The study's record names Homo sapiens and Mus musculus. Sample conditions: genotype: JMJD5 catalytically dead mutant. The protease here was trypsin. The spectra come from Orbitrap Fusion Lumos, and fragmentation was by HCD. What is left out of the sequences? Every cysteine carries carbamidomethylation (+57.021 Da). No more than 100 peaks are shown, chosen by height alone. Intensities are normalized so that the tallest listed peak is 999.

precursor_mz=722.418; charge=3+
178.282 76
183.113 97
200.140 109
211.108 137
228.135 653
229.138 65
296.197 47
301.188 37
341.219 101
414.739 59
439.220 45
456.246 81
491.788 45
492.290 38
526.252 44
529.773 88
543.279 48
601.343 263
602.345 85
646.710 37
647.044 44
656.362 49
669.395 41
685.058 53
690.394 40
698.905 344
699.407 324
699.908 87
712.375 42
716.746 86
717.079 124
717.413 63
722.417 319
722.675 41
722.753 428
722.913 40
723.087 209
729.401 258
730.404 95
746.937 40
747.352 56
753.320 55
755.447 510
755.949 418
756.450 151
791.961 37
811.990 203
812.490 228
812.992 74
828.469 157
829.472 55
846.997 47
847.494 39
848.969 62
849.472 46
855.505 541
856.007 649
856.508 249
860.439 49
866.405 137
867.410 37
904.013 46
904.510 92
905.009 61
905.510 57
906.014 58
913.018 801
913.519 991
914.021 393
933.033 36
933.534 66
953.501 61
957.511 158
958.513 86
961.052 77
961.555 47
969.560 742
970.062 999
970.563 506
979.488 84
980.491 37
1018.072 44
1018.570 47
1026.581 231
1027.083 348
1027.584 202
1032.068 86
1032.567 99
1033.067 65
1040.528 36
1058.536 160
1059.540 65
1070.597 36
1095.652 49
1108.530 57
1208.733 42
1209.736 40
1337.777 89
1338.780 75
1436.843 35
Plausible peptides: {"LNLDSIIGRLLEVQGSRPGK": 0.99}
Monoisotopic mass: 2164.2328 Da; Explained intensity: 89%; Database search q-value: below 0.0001; Stretches of unproven order: G8-R9, G15-R17, P18-K20
Fragment ions: 200.14: a(2) | 211.11: b(2)-NH3 | 228.14: b(2) | 229.14: b(2) iso1 | 301.19: y(3) | 341.22: b(3) | 414.74: y(8)(2+) | 439.22: b(4)-NH3 | 456.25: b(4) | 491.79: b(9)(2+) | 492.29: b(9)(2+) iso1 | 526.25: b(5)-NH3 | 543.28: b(5) | 601.34: y(6) | 602.35: y(6) iso1 | 646.71: y(18)(3+) | 647.04: y(18)(3+) iso1 | 656.36: b(6) | 669.40: b(12)(2+) | 690.39: y(13)-NH3(2+) | 698.91: y(13)(2+) | 699.41: y(13)(2+) iso1 | 699.91: y(13)(2+) iso2 | 712.38: y(7)-NH3 | 716.75: prec-NH3(3+) | 717.08: prec-NH3(3+) iso1 | 717.41: prec-NH3(3+) iso2 | 722.42: prec(3+) | 722.75: prec(3+) iso1 | 723.09: prec(3+) iso2 | 729.40: y(7) | 730.40: y(7) iso1 | 746.94: y(14)-NH3(2+) | 755.45: y(14)(2+) | 755.95: y(14)(2+) iso1 | 756.45: y(14)(2+) iso2 | 811.99: y(15)(2+) | 812.49: y(15)(2+) iso1 | 812.99: y(15)(2+) iso2 | 828.47: y(8) | 829.47: y(8) iso1 | 847.00: y(16)-NH3(2+) | 847.49: y(16)-NH3(2+) iso1 | 855.51: y(16)(2+) | 856.01: y(16)(2+) iso1 | 856.51: y(16)(2+) iso2 | 904.01: y(17)-H2O(2+) | 904.51: y(17)-NH3(2+) | 905.01: y(17)-NH3(2+) iso1 | 905.51: y(17)-NH3(2+) iso2 | 906.01: y(17)-NH3(2+) iso3 | 913.02: y(17)(2+) | 913.52: y(17)(2+) iso1 | 914.02: y(17)(2+) iso2 | 933.03: b(17)(2+) | 933.53: b(17)(2+) iso1 | 957.51: y(9) | 958.51: y(9) iso1 | 961.05: y(18)-NH3(2+) | 961.56: y(18)-NH3(2+) iso1 | 969.56: y(18)(2+) | 970.06: y(18)(2+) iso1 | 970.56: y(18)(2+) iso2 | 1018.07: y(19)-NH3(2+) | 1018.57: y(19)-NH3(2+) iso1 | 1026.58: y(19)(2+) | 1027.08: y(19)(2+) iso1 | 1027.58: y(19)(2+) iso2 | 1070.60: y(10) | 1095.65: b(10) | 1208.73: b(11) | 1209.74: b(11) iso1 | 1337.78: b(12) | 1338.78: b(12) iso1 | 1436.84: b(13)